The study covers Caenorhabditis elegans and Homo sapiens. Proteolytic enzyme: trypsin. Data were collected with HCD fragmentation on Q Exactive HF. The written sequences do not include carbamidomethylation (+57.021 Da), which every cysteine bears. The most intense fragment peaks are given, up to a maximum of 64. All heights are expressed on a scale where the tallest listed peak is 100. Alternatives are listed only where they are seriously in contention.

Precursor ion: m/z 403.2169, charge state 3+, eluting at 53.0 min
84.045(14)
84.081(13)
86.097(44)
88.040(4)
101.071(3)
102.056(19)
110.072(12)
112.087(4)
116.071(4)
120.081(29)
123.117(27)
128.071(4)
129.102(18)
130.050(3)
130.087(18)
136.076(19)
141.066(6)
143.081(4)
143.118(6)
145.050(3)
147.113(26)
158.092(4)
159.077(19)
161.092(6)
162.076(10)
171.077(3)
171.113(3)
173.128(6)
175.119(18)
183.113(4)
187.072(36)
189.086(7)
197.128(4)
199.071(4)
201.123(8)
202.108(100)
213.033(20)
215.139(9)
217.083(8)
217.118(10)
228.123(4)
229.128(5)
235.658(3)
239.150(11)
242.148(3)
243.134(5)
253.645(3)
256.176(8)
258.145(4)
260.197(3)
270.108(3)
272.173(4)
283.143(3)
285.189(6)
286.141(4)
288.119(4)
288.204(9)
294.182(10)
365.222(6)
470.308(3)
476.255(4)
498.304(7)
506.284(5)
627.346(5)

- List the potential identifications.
  VRLEESEAFK (prob. 99%)

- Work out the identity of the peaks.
  84.045,immonium E-H2O
84.081,immonium K-NH3
86.097,immonium L/I
102.056,immonium E
112.087,immonium R-NH3
120.081,b2-NH3²⁺
129.102,y1-H2O
130.087,y1-NH3
147.113,y1
183.113,y3²⁺
239.150,b2-NH3
256.176,b2
270.108,internal SEA-H2O
288.119,internal SEA
294.182,y2
365.222,y3
470.308,a4
476.255,y4-H2O
498.304,b4
627.346,b5

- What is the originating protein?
  Uso1_p115_head domain-containing protein (uso-1, G5EGG0, Caenorhabditis elegans), residues 760 to 769.

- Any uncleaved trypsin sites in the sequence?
  1: after R2.

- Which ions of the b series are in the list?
  b2, b4 and b5.

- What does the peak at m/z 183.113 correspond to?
  m/z 183.113: y3²⁺, the last 3 residues (AFK), charge 2+.